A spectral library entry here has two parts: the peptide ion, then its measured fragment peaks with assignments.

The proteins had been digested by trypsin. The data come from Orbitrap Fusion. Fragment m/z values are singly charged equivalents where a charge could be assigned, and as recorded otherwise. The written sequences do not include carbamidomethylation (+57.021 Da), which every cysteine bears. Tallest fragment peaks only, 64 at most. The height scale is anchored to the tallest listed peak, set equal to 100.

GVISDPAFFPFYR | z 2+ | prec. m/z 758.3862
* 103.471 -> 2
* 112.805 -> 3
* 120.082 -> 9 imm. F
* 129.102 -> 11 a2
* 136.076 -> 5 imm. Y
* 143.132 -> 3
* 145.468 -> 3
* 149.045 -> 16
* 157.098 -> 8 b2
* 167.055 -> 25
* 174.129 -> 3
* 175.120 -> 8 y1
* 178.053 -> 8
* 201.123 -> 8
* 210.025 -> 2
* 217.901 -> 3
* 221.086 -> 15
* 225.043 -> 12
* 239.094 -> 18
* 242.998 -> 2
* 248.070 -> 4
* 270.182 -> 8 b3
* 281.052 -> 20
* 285.009 -> 3
* 298.139 -> 3
* 299.062 -> 100
* 339.315 -> 3
* 341.019 -> 3
* 344.977 -> 5
* 355.071 -> 27
* 359.028 -> 47
* 415.036 -> 26
* 422.893 -> 3
* 427.507 -> 3
* 429.087 -> 18
* 441.148 -> 6
* 503.108 -> 8
* 527.900 -> 2
* 582.302 -> 15 y4
* 729.361 -> 7 y5
* 813.567 -> 3
* 876.441 -> 7 y6
* 941.795 -> 3
* 1044.526 -> 58 y8
* 1246.586 -> 7 y10
Match confidence: very strong